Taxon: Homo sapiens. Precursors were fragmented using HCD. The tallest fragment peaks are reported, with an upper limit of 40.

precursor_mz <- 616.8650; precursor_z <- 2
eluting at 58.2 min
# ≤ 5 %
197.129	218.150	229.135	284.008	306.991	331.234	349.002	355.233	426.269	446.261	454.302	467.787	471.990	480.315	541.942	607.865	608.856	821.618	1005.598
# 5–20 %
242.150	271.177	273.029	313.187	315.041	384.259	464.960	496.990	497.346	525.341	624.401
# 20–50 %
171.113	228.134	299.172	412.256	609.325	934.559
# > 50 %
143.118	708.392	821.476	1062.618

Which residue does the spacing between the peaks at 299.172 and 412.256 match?
The peaks are 113.084 apart, matching leucine or isoleucine (L/I) with residue mass 113.084.

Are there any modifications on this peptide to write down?
No, there is none to report.

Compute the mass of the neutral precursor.
It comes to 1231.715 Da, via (m/z − 1.00728) × 2.

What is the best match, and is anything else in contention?
AVGALLVYDIAK
Conf.: almost certain, 99%

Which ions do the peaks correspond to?
* 218.150 = y2
* 331.234 = y3
* 446.261 = y4
* 609.325 = y5
* 708.392 = y6
* 821.476 = y7
* 934.559 = y8
* 467.787 = y8 2+
* 1005.598 = y9
* 1062.618 = y10
* 171.113 = b2
* 228.134 = b3
* 299.172 = b4
* 412.256 = b5
* 525.341 = b6
* 143.118 = a2
* 271.177 = a4
* 384.259 = a5
* 497.346 = a6
* 607.865 = parent-H2O 2+
* 242.150 = internal-GAL
* 355.233 = internal-GALL
* 229.135 = b3 M+1

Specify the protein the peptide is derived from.
Ras-related protein Rab-11B (RAB11B, Q15907), residues 84 to 95 (other genes whose proteins hold it: 1).